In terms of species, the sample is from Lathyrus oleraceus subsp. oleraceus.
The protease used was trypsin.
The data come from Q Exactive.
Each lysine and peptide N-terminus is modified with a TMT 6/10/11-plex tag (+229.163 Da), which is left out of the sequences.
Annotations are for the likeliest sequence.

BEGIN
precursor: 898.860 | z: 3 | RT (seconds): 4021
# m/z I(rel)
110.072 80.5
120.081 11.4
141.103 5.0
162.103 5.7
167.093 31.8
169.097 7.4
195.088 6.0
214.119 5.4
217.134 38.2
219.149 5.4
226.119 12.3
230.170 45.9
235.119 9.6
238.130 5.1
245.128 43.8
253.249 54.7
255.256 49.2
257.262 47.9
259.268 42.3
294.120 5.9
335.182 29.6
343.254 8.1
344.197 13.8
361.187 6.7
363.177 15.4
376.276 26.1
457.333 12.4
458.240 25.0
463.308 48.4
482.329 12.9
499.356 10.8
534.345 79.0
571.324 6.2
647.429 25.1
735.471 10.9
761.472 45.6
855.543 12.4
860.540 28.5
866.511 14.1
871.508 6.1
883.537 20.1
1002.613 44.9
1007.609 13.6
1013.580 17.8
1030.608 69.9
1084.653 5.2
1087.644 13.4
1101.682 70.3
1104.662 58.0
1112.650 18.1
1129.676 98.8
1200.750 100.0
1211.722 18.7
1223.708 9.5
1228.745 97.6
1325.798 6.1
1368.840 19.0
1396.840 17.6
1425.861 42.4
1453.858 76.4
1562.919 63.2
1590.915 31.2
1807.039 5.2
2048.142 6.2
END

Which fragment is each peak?
110.072 Imm-H | 120.081 Imm-F | 141.103 PA-CO internal | 167.093 GH-CO internal | 169.097 PA internal | 195.088 GH internal | 214.119 VN internal | 217.134 PF-CO internal | 226.119 PAG internal | 230.170 tag ion | 235.119 HP internal | 245.128 PF internal | 343.254 b1 | 344.197 PFV internal | 361.187 FVN internal | 363.177 PAGH internal | 376.276 y1 | 458.240 PFVN internal | 463.308 y2 | 482.329 b2-NH3 | 499.356 b2 | 534.345 y3 | 571.324 PFVNI internal | 647.429 y4 | 735.471 b5-NH3 | 761.472 y5 | 855.543 a6 | 860.540 y6 | 866.511 b6-NH3 | 883.537 b6 | 1002.613 a7 | 1007.609 y7 | 1013.580 b7-NH3 | 1030.608 b7 | 1087.644 y8-NH3 | 1101.682 a8 | 1104.662 y8 | 1112.650 b8-NH3 | 1129.676 b8 | 1200.750 a9 | 1211.722 b9-NH3 | 1223.708 y9-H2O | 1228.745 b9 | 1325.798 b10 | 1368.840 a11 | 1396.840 b11 | 1425.861 a12 | 1453.858 b12 | 1562.919 a13 | 1590.915 b13 | 2048.142 b17

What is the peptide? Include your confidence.
1) LRPGVMFVVPAGHPFVNIASK | 0.99

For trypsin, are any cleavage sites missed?
Missed cleavages: none.